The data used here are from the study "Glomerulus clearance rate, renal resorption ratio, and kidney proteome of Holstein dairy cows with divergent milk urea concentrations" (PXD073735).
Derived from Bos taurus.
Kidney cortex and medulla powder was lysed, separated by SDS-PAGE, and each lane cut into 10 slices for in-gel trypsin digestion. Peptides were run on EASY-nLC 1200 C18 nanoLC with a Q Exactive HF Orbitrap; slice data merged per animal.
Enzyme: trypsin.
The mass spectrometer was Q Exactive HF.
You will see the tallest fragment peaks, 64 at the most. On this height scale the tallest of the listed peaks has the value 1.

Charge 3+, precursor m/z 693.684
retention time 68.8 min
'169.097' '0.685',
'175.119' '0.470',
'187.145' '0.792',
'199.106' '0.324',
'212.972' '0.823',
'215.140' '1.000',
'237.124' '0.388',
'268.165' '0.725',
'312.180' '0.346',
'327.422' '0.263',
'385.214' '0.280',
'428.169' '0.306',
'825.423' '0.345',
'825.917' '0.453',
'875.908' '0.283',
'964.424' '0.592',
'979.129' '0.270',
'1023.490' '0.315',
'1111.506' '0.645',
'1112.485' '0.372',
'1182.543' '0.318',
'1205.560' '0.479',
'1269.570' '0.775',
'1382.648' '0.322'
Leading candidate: LTNTPAVISAFSTMM[Oxidation]SVHR (confidence 50%); alternatively LTNTPAVISAFSTM[Oxidation]MSVHR (confidence 45%)
From protein: ATP synthase peripheral stalk subunit OSCP, mitochondrial (ATP5PO, P13621)
Protein positions: 118-136
Fragment matches for the first candidate:
mz,ion
169.097,internal PA
175.119,y1
187.145,a2
215.140,b2
268.165,internal PAV
312.180,y2
825.423,y15++
964.424,y8
1111.506,y9
1182.543,y10
1269.570,y11
1382.648,y12